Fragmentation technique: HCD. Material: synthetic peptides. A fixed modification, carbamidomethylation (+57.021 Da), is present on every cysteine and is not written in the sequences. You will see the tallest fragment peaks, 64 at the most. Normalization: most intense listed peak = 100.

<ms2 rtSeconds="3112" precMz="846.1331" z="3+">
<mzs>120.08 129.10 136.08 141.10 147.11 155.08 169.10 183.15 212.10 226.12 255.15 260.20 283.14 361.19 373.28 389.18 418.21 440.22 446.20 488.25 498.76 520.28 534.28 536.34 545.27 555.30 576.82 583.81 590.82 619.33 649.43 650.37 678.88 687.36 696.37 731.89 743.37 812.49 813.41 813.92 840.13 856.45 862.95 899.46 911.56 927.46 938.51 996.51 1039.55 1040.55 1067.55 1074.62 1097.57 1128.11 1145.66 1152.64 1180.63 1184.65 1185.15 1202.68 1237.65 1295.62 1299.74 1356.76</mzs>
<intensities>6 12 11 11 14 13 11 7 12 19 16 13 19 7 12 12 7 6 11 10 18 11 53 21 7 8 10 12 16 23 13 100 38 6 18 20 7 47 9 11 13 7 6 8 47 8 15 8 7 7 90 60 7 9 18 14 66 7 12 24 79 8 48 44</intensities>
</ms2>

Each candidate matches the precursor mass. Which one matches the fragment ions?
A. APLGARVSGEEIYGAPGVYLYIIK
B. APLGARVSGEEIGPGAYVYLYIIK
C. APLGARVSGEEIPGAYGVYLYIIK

Choice B (APLGARVSGEEIGPGAYVYLYIIK).

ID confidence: 99%
Annotated peaks: 129.10 [y1-H2O], 136.08 [imm Y], 141.10 [a2], 147.11 [y1], 155.08 [int GP], 169.10 [b2], 212.10 [int GPG], 226.12 [int PGA], 260.20 [y2], 283.14 [int GPGA], 373.28 [y3], 389.18 [int PGAY], 440.22 [int YLY], 488.25 [int PGAYV], 534.28 [b11^2+], 536.34 [y4], 590.82 [b12^2+], 619.33 [b13^2+], 649.43 [y5], 650.37 [y11^2+], 678.88 [y12^2+], 687.36 [b15-H2O^2+], 696.37 [b15^2+], 731.89 [b16^2+], 812.49 [y6], 813.41 [b17^2+], 813.92 [b17^2+ M+1], 840.13 [p-H2O^3+], 862.95 [b18^2+], 911.56 [y7], 938.51 [b10], 1039.55 [a11], 1040.55 [a11 M+1], 1067.55 [b11], 1074.62 [y8], 1128.11 [y21^2+], 1145.66 [y9], 1152.64 [a12], 1180.63 [b12], 1184.65 [y22^2+], 1185.15 [y22^2+ M+1], 1202.68 [y10], 1237.65 [b13], 1299.74 [y11], 1356.76 [y12]